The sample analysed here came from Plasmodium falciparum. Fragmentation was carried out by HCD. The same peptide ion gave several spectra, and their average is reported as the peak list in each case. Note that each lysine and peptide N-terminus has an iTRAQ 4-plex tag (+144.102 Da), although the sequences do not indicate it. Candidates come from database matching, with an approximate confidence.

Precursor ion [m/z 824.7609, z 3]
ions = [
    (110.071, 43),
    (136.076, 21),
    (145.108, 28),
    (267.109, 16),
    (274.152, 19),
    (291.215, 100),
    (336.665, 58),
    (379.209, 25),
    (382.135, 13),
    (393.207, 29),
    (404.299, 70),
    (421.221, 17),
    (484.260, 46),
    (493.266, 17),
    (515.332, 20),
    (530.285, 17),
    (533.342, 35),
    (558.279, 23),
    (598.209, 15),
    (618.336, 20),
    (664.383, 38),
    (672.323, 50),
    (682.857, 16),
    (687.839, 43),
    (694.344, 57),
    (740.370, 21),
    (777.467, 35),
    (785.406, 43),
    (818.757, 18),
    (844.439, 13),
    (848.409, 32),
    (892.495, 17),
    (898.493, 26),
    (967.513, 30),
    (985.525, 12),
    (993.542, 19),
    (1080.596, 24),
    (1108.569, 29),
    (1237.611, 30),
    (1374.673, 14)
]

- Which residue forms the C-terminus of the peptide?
  K, lysine.

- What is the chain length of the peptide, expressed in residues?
  18 residues.

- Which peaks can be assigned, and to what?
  {"y1 +K": 291.215, "y2 +L": 404.299, "y3 +E": 533.342, "y4 +M": 664.383, "y5 +L": 777.467, "y6 +D": 892.495, "y7 +T": 993.542, "y8 +D": 1108.569, "y9 +E": 1237.611, "y10 +H": 1374.673, "y10++": 687.839, "y13++ +LSI": 844.439, "b1 +E": 274.152, "b2 +F": 421.221, "b3 +H": 558.279, "b4 +N": 672.323, "b4++": 336.665, "b5 +I": 785.406, "b5++": 393.207, "b6 +L": 898.493, "b7 +S": 985.525, "b7++": 493.266, "b9++ +IH": 618.336, "b10++ +E": 682.857, "b11++ +D": 740.370, "b13++ +TD": 848.409, "y3-H2O": 515.332, "b7-H2O": 967.513, "b7-H2O++": 484.260, "b8-H2O": 1080.596, "a3": 530.285, "parent-H2O+++": 818.757, "internal HE": 267.109, "internal HED": 382.135, "immonium H": 110.071, "tag ion": 145.108}

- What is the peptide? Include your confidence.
  1) EFHNILSIHEDTDLMELK	0.99

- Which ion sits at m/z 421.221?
  Ion: b2. m/z: 421.221. Corresponds to the first 2 residues (EF), charge 1+.

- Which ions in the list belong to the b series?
  b1, b2, b3, b4, b5, b6, b7, b9, b10, b11 and b13.

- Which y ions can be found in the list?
  y1, y2, y3, y4, y5, y6, y7, y8, y9, y10 and y13.